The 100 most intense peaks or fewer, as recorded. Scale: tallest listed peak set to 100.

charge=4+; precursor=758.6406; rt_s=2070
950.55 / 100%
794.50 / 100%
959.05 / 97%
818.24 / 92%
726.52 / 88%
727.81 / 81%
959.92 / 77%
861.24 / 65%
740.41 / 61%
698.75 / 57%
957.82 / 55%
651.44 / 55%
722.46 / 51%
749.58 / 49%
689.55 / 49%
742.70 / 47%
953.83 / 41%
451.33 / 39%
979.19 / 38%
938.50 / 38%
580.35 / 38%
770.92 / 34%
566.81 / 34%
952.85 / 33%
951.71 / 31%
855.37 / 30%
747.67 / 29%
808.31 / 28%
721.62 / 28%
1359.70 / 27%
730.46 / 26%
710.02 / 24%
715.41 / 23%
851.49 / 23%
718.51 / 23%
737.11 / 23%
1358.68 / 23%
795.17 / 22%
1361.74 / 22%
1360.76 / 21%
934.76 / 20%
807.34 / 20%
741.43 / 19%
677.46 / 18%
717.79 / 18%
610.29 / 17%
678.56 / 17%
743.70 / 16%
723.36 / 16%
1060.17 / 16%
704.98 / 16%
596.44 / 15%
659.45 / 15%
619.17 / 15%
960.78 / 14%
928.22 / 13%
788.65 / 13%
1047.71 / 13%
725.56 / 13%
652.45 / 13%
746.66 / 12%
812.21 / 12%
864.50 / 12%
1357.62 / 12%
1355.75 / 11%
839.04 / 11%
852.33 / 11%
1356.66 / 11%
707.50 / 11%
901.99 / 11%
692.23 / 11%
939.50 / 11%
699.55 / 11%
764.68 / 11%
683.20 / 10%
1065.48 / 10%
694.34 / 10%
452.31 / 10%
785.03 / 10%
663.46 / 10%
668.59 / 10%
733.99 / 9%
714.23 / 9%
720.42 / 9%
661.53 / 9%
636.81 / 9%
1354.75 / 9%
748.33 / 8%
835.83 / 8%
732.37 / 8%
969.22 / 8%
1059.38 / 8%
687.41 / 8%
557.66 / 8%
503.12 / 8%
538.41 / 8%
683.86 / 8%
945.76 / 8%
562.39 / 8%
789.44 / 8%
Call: (+304.21)-YAAPSK(+304.21)EEEGGGDGHSEAAEK(+304.21) - 99%
Molecular formula: C111[13C]21H206N28[15N]6O46
Mass error: -0.6 ppm
Matched intensity: 42%
Backbone bonds with an ion: 15 of 20
Protein's organism: Homo sapiens
Measured neutral mass: 3030.533 Da
Residues whose order the peaks leave open: Y1-A3, K6-E7, G12-D13
Explained peaks:
451.33  y1
452.31  y1 M+1
538.41  y7^2+
562.39  y2-18
566.81  y8^2+
580.35  y2
610.29  b3
651.44  y3
652.45  y3 M+1
698.75  b15^3+
707.50  b4
710.02  y12^2+
722.46  y4
723.36  y4 M+1
727.81  b16^3+
770.92  b17^3+
794.50  b5
818.24  b19^3+
839.04  y14^2+
851.49  y5
852.33  y5 M+1
861.24  b20^3+
864.50  b11^2+
938.50  y6
939.50  y6 M+1
950.55  b13^2+
979.19  b14^2+
1047.71  b15^2+
1355.75  b7
1356.66  b7 M+1
1361.74  y11

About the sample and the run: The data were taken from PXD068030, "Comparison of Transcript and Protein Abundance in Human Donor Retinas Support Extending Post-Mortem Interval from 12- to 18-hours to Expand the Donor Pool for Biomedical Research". Origin (species): Homo sapiens. Conditions of this sample: material: retina (macular punch inferior to fovea); mixed in multiplex: post-mortem interval 12 h and 18 h, 7 donors; fraction: high pH fraction 22% acetonitrile. Enzymatic digestion was performed using trypsin. Instrument: Orbitrap Eclipse (fragmentation by CID). Fragments were measured at unit resolution, so match them within 0.5 m/z.